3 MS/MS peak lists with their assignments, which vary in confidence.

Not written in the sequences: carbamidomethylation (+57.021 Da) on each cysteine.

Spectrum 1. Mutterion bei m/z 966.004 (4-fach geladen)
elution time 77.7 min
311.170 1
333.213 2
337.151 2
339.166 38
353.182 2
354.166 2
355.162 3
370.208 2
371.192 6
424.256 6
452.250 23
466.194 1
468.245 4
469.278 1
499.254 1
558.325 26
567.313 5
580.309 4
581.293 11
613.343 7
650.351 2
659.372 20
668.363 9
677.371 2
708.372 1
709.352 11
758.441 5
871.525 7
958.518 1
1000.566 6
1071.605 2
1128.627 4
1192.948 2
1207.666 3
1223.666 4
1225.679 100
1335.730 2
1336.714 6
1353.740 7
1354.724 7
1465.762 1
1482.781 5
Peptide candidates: {"LATPTYGDLNHLVSATM(ox)SGVTTSLRFPGQLNADLRK": "about even"}
Assignments:
311.170 1 ?
333.213 2 ?
337.151 2 ?
339.166 38 ?
353.182 2 ?
354.166 2 ?
355.162 3 ?
370.208 2 ?
371.192 6 ?
424.256 6 ?
452.250 23 ?
466.194 1 ?
468.245 4 ?
469.278 1 ?
499.254 1 ?
558.325 26 ?
567.313 5 ?
580.309 4 ?
581.293 11 ?
613.343 7 ?
650.351 2 ?
659.372 20 ?
668.363 9 ?
677.371 2 ?
708.372 1 ?
709.352 11 ?
758.441 5 ?
871.525 7 ?
958.518 1 ?
1000.566 6 ?
1071.605 2 ?
1128.627 4 ?
1192.948 2 ?
1207.666 3 ?
1223.666 4 ?
1225.679 100 ?
1335.730 2 ?
1336.714 6 ?
1353.740 7 ?
1354.724 7 ?
1465.762 1 ?
1482.781 5 b14

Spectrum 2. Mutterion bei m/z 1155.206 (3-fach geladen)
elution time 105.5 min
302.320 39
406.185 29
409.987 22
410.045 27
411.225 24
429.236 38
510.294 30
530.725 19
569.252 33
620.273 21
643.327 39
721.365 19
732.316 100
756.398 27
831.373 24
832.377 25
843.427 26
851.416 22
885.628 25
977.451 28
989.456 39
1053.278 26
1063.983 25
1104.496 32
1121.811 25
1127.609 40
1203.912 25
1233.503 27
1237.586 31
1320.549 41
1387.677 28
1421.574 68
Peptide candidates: {"ATLTADKSSSTAYM(ox)ELRSLTSEDSAVYYCAR": "highly likely"}
Assignments:
302.320 39 ?
406.185 29 y3
409.987 22 ?
410.045 27 ?
411.225 24 ?
429.236 38 ?
510.294 30 ?
530.725 19 ?
569.252 33 y4
620.273 21 ?
643.327 39 ?
721.365 19 ?
732.316 100 y5
756.398 27 ?
831.373 24 y6
832.377 25 y6 isotope
843.427 26 ?
851.416 22 ?
885.628 25 ?
977.451 28 ?
989.456 39 y8
1053.278 26 ?
1063.983 25 ?
1104.496 32 y9
1121.811 25 ?
1127.609 40 ?
1203.912 25 ?
1233.503 27 y10
1237.586 31 ?
1320.549 41 y11
1387.677 28 ?
1421.574 68 y12

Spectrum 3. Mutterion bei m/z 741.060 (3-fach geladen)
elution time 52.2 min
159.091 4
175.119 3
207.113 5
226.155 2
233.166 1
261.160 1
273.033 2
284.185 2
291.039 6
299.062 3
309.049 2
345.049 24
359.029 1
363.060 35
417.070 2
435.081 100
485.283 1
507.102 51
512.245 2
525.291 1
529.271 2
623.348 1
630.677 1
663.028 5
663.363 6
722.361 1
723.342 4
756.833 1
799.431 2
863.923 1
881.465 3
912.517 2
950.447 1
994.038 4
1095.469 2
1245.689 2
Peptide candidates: {"SFPKDDASKPVHLTAFLGYK": "highly likely"}
Assignments:
159.091 4 ?
175.119 3 ?
207.113 5 a2
226.155 2 ?
233.166 1 ?
261.160 1 ?
273.033 2 ?
284.185 2 ?
291.039 6 ?
299.062 3 ?
309.049 2 ?
345.049 24 ?
359.029 1 ?
363.060 35 ?
417.070 2 ?
435.081 100 ?
485.283 1 ?
507.102 51 ?
512.245 2 ?
525.291 1 y9++
529.271 2 ?
623.348 1 y11++
630.677 1 y17+++
663.028 5 y18+++
663.363 6 y18+++ isotope
722.361 1 ?
723.342 4 ?
756.833 1 ?
799.431 2 y7
863.923 1 ?
881.465 3 y16++
912.517 2 y8
950.447 1 ?
994.038 4 y18++
1095.469 2 ?
1245.689 2 y11

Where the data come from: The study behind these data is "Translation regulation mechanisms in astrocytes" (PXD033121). Taxon: Mus musculus. Brain homogenate TRAP with anti-GFP magnetic beads after bead and IgG pre-clearing, KCl washes, Laemmli elution, SDS-PAGE single gel slice, in-gel trypsin/Lys-C digestion, label-free LC-MS/MS on Q Exactive HF-X. The protein sample was treated with trypsin for digestion. Precursor fragmentation: HCD.